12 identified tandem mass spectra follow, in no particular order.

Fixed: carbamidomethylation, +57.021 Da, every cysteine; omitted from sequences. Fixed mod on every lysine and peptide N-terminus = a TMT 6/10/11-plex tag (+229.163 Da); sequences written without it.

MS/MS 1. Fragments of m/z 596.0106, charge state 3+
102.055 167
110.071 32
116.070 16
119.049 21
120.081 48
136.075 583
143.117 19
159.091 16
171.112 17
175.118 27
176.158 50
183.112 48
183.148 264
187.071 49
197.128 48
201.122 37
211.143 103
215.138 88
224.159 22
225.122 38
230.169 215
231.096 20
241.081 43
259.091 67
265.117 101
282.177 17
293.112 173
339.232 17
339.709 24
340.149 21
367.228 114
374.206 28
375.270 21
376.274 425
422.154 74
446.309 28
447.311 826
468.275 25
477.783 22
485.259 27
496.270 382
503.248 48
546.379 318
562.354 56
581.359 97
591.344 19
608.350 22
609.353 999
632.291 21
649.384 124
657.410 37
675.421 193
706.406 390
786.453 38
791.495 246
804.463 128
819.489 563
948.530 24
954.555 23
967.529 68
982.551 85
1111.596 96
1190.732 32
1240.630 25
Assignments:
ion	m/z
y1	376.274
y2	447.311
y2 2+	224.159
y3	546.379
y4	675.421
y5	804.463
y6	967.529
b1	367.228
b2	496.270
b3	609.353
b4	706.406
b5	819.489
b6	982.551
b7	1111.596
b8	1240.630
y4-H2O	657.410
y5-H2O	786.453
b3-H2O	591.344
a1	339.232
a2	468.275
a3	581.359
a5	791.495
a6	954.555
int VA-CO	143.117
int VA	171.112
int LP-CO	183.148
int LP	211.143
int EE-CO	231.096
int EE-H2O	241.081
int EE	259.091
int YE-CO	265.117
int YE	293.112
int PIY	374.206
int YEE	422.154
int PIYE	503.248
int PIYEE	632.291
imm. E	102.055
imm. H	110.071
imm. Y	136.075
tag ion	230.169
Peptide: HELPIYEEVAK
Match probability: 99%
Backbone bonds with an ion: 10 of 10
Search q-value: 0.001
Precursor neutral mass: 1785.010 Da

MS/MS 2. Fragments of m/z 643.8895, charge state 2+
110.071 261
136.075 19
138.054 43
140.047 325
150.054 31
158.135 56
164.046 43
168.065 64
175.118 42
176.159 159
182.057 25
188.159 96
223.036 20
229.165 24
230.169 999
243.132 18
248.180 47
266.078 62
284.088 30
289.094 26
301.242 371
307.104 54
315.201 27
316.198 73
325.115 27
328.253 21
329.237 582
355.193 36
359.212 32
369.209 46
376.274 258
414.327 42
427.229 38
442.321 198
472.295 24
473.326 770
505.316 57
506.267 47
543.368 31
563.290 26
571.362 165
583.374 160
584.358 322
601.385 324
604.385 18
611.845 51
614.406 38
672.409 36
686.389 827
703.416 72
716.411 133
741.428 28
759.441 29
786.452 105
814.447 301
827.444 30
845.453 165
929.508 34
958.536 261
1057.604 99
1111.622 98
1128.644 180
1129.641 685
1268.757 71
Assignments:
ion	m/z
y1	376.274
y2	473.326
y3	601.385
y4	716.411
y5	845.453
y6	958.536
b1	329.237
b2	442.321
b3	571.362
b4	686.389
b5	814.447
y3-H2O	583.374
y3-NH3	584.358
y5-H2O	827.444
a1	301.242
a2	414.327
a3	543.368
a5	786.452
int IE	243.132
tag ion	230.169
Peptide: VIEDQPK
Match probability: 99%
Backbone bonds with an ion: 6 of 6
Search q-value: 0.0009
Precursor neutral mass: 1285.764 Da

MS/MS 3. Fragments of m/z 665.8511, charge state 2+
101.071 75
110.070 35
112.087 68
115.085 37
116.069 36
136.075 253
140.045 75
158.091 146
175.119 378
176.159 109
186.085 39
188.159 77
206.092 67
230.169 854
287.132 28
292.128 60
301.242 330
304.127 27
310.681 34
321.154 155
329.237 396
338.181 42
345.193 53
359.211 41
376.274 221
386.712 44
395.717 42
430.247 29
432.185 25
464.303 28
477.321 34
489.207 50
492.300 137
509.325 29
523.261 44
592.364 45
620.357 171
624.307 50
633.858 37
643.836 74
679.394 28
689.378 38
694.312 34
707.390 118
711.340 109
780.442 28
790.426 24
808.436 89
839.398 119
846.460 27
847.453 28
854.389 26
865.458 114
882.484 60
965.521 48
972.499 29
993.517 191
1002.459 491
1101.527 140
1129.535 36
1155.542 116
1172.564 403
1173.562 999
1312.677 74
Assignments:
ion	m/z
y1	175.119
y2	338.181
y4	523.261
y5	624.307
y6	711.340
y7	839.398
y8	1002.459
b1	329.237
b2	492.300
b3	620.357
b4	707.390
b5	808.436
b6	865.458
b7	993.517
y1-NH3	158.091
y2-NH3	321.154
y6-NH3	694.312
b4-H2O	689.378
b5-H2O	790.426
b6-H2O	847.453
a1	301.242
a2	464.303
a3	592.364
a4	679.394
a5	780.442
a7	965.521
int GQ	186.085
int TGQ	287.132
int YQ	292.128
imm. Q	101.071
imm. R-NH3	112.087
imm. Y	136.075
tag ion	230.169
Peptide: VYQSTGQYR
Match probability: 99%
Backbone bonds with an ion: 8 of 8
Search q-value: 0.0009
Precursor neutral mass: 1329.688 Da

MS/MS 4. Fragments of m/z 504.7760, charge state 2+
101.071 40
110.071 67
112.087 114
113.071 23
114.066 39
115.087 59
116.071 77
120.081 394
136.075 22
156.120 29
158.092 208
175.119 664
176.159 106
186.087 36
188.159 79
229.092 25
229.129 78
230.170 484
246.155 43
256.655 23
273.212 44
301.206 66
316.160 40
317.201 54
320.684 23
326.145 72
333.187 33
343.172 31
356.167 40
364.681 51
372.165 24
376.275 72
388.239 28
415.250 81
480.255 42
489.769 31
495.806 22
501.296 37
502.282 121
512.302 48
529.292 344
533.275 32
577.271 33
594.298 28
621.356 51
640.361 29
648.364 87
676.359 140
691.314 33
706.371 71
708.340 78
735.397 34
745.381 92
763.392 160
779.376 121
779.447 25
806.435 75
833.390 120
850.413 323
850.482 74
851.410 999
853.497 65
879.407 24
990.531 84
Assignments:
ion	m/z
y1	175.119
y2	246.155
y3	333.187
y4	480.255
y5	594.298
y6	708.340
b1	301.206
b2	415.250
b3	529.292
b4	676.359
b5	763.392
y1-NH3	158.092
y2-NH3	229.129
y3-NH3	316.160
y5-NH3	577.271
y6-NH3	691.314
b5-H2O	745.381
a1	273.212
a3	501.296
a4	648.364
a5	735.397
imm. R-NH3	112.087
imm. F	120.081
tag ion	230.170
Peptide: ANNFSAR
Match probability: 99%
Backbone bonds with an ion: 6 of 6
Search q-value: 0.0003
Precursor neutral mass: 1007.537 Da

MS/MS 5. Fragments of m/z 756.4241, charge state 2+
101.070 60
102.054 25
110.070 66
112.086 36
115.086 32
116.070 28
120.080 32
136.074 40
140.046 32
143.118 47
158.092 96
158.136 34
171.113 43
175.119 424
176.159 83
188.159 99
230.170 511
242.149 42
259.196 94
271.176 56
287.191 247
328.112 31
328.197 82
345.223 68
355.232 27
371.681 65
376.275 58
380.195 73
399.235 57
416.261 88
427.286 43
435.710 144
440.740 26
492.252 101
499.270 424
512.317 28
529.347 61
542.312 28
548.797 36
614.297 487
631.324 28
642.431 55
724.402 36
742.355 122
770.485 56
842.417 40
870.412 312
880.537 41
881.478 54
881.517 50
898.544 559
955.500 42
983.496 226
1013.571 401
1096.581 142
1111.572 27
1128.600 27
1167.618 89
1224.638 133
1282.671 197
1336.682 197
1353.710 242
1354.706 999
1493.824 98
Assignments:
ion	m/z
y1	175.119
y3	345.223
y4	416.261
y5	529.347
y6	642.431
y7	770.485
y8	898.544
y9	1013.571
y10	1128.600
b1	287.191
b3	499.270
b4	614.297
b5	742.355
b6	870.412
b7	983.496
b8	1096.581
b9	1167.618
b10	1224.638
y1-NH3	158.092
y2-NH3	271.176
y3-NH3	328.197
y4-NH3	399.235
y5-NH3	512.317
y8-NH3	881.517
y10-NH3	1111.572
a1	259.196
a6	842.417
a7	955.500
int GI-CO	143.118
int GI	171.113
int QL	242.149
int PDD	328.112
int QLL	355.232
imm. Q	101.070
imm. R-NH3	112.086
tag ion	230.170
Peptide: GPDDQQLLAGIR
Match probability: 99%
Backbone bonds with an ion: 11 of 11
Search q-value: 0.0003
Precursor neutral mass: 1510.834 Da

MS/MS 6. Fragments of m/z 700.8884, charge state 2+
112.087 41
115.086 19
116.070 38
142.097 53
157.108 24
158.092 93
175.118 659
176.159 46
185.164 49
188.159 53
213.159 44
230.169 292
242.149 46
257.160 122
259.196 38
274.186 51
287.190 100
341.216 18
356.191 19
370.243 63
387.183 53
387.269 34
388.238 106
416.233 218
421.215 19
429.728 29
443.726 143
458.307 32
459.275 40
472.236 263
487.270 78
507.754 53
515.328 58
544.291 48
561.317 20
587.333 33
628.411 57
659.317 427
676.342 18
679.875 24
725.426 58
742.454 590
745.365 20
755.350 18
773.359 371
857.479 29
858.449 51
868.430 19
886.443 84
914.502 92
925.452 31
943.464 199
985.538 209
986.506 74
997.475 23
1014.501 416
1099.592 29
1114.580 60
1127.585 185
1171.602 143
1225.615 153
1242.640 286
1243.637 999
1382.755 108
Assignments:
ion	m/z
y1	175.118
y2	274.186
y3	387.269
y4	458.307
y5	515.328
y6	628.411
y7	742.454
y8	857.479
y9	914.502
y10	985.538
y11	1114.580
b1	287.190
b2	416.233
b3	487.270
b4	544.291
b5	659.317
b6	773.359
b7	886.443
b8	943.464
b9	1014.501
b10	1127.585
y1-H2O	157.108
y1-NH3	158.092
y2-NH3	257.160
y3-NH3	370.243
y7-NH3	725.426
b6-H2O	755.350
b7-H2O	868.430
b8-H2O	925.452
b9-NH3	997.475
a1	259.196
a2	388.238
a3	459.275
a6	745.365
a7	858.449
a9	986.506
a10	1099.592
int LV-CO	185.164
int LV	213.159
int LGA	242.149
int GALV	341.216
int NLGA	356.191
imm. R-NH3	112.087
tag ion	230.169
Peptide: GEAGDNLGALVR
Match probability: 99%
Backbone bonds with an ion: 11 of 11
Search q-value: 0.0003
Precursor neutral mass: 1399.762 Da

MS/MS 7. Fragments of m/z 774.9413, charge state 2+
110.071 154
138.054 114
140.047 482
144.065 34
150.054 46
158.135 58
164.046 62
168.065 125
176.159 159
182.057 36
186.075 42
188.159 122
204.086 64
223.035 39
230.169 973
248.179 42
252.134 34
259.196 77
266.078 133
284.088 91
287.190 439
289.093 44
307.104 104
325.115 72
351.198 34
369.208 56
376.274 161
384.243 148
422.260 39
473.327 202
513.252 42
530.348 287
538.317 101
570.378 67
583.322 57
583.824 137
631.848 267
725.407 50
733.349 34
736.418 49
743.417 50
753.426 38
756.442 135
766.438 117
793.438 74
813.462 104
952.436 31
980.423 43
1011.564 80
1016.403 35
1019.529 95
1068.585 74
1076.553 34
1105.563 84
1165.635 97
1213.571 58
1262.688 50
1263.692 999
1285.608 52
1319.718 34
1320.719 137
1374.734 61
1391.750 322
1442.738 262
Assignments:
ion	m/z
y1	376.274
y2	473.327
y3	530.348
y5	756.442
y6	813.462
y8	1011.564
y9	1068.585
y10	1165.635
y10 2+	583.322
y11	1262.688
y11 2+	631.848
b1	287.190
b2	384.243
b4	538.317
b6	736.418
b7	793.438
b9	1019.529
b10	1076.553
a1	259.196
int PPG	252.134
tag ion	230.169
Peptide: GPPGPTGPEGPK
Match probability: 99%
Backbone bonds with an ion: 9 of 11
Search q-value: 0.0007
Precursor neutral mass: 1547.868 Da

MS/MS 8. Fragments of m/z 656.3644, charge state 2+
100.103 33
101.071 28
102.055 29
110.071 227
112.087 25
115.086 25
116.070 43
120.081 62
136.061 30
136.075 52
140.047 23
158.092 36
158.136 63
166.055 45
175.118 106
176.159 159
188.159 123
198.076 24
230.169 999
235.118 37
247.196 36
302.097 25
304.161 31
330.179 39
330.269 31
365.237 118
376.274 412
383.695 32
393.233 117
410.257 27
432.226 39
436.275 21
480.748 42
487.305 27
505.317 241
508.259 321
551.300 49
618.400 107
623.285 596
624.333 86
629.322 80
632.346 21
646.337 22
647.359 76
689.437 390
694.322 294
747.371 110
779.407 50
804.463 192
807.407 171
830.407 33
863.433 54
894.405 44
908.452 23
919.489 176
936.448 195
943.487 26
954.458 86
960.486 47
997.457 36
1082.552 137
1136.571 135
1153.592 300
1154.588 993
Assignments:
ion	m/z
y1	376.274
y2	505.317
y3	618.400
y4	689.437
y5	804.463
y6	919.489
b1	393.233
b2	508.259
b3	623.285
b4	694.322
b5	807.407
b6	936.448
y2-H2O	487.305
a1	365.237
a5	779.407
a6	908.452
precursor-H2O 2+	647.359
int DDA	302.097
imm. E	102.055
imm. Y	136.075
tag ion	230.169
Peptide: YDDAIEK
Match probability: 99%
Backbone bonds with an ion: 6 of 6
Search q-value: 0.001
Precursor neutral mass: 1310.714 Da

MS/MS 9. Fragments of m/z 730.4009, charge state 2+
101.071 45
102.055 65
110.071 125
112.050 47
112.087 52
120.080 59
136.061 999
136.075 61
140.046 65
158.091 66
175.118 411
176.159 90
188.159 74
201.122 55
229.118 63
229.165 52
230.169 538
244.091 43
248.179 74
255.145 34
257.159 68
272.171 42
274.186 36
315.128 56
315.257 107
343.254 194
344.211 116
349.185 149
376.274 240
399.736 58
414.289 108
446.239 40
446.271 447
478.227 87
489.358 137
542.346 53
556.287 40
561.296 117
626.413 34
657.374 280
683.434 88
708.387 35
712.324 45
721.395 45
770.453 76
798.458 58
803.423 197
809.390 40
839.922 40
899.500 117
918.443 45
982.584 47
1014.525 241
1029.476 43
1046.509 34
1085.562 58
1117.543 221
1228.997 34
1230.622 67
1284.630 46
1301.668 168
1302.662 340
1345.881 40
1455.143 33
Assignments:
ion	m/z
y1	175.118
y2	274.186
y4	446.271
y5	561.296
y7	803.423
y8	918.443
y9	1046.509
y10	1117.543
b1	343.254
b2	414.289
b3	542.346
b4	657.374
b5	770.453
b6	899.500
b7	1014.525
b8	1085.562
y1-NH3	158.091
y2-NH3	257.159
y9-NH3	1029.476
a1	315.257
precursor-H2O 2+	721.395
int AQD	315.128
imm. Q	101.071
imm. E	102.055
imm. R-NH3	112.087
tag ion	230.169
Peptide: LAQDIEDATVR
Match probability: 99%
Backbone bonds with an ion: 10 of 10
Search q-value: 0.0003
Precursor neutral mass: 1458.787 Da

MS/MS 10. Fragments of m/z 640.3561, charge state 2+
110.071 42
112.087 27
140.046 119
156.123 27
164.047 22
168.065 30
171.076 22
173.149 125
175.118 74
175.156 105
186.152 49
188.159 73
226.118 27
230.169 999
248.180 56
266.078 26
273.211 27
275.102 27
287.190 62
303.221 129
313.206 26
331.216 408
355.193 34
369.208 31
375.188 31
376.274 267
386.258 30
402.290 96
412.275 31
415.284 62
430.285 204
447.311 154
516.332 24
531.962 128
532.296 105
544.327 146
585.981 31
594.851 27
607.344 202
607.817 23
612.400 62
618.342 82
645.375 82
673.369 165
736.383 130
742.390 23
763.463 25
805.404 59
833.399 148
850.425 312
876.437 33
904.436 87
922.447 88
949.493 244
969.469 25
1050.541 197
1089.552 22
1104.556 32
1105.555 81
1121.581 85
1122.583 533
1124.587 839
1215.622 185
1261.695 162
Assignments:
ion	m/z
y1	376.274
y2	447.311
y3	607.344
y4	736.383
y5	850.425
y6	949.493
b1	331.216
b2	430.285
b3	544.327
b4	673.369
b5	833.399
b6	904.436
b2-H2O	412.275
a1	303.221
a2	402.290
a3	516.332
a4	645.375
a5	805.404
a6	876.437
tag ion	230.169
Peptide: TVNECAK
Match probability: 99%
Backbone bonds with an ion: 6 of 6
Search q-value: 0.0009
Precursor neutral mass: 1278.698 Da

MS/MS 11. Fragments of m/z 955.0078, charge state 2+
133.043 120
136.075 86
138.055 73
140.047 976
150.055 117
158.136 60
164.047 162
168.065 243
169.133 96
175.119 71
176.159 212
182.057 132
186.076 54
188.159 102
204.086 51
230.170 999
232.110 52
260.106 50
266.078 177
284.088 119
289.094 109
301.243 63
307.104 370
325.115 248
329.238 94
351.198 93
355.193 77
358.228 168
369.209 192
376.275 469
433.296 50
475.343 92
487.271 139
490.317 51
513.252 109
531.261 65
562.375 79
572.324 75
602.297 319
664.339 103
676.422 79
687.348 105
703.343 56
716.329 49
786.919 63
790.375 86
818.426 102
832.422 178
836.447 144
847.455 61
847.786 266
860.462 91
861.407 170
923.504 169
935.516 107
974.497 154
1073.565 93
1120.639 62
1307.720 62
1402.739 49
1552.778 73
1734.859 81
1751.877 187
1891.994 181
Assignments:
ion	m/z
y1	376.275
y2	475.343
y3	562.375
y4	676.422
y5	836.447
y6	935.516
y10	1307.720
b1	358.228
b2	487.271
b3	602.297
b4	703.343
b5	790.375
b6	861.407
b7	974.497
b8	1073.565
imm. C(cam)	133.043
tag ion	230.170
Peptide: QEDTSAIVCNSVK
Match probability: 99%
Backbone bonds with an ion: 12 of 12
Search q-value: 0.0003
Precursor neutral mass: 1908.001 Da

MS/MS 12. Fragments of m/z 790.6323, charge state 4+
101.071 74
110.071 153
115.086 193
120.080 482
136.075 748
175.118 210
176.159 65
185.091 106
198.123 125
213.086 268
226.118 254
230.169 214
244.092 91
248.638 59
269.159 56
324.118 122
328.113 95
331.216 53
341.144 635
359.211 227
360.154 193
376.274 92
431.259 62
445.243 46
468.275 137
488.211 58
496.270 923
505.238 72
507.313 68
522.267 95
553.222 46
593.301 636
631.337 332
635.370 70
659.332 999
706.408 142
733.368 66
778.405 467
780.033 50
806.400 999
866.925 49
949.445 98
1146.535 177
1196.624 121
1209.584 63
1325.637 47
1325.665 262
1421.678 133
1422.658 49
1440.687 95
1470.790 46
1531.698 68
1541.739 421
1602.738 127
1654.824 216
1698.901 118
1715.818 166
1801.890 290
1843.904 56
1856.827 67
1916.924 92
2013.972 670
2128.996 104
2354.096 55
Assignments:
ion	m/z
y1	175.118
y4	522.267
y5	593.301
y8	1196.624
y9	1325.665
y10	1440.687
y11	1541.739
y12	1654.824
y13	1801.890
y14	1916.924
y15	2013.972
y16	2128.996
y18	2354.096
b1	359.211
b2	496.270
b2 2+	248.638
b3	659.332
b4	806.400
b7	1146.535
y4-NH3	505.238
a1	331.216
a2	468.275
a3	631.337
a4	778.405
int PS	185.091
int PQ-CO	198.123
int DP	213.086
int PQ	226.118
int QD	244.092
int DPD	328.113
int PQD	341.144
int PDF	360.154
int FPQD	488.211
int PQDPD	553.222
int DEMK	733.368
imm. Q	101.071
imm. H	110.071
imm. F	120.080
imm. Y	136.075
tag ion	230.169
Peptide: EHYFPQDPDFITDEMKDAPSYR
Match probability: 99%
Backbone bonds with an ion: 16 of 21
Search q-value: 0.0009
Precursor neutral mass: 3158.500 Da

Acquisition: The specimen is from Nematostella vectensis. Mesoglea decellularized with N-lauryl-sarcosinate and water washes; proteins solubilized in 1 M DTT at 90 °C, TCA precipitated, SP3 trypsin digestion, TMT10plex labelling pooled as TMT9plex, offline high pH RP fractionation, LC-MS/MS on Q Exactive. Proteins were digested with trypsin. Instrument | Q Exactive.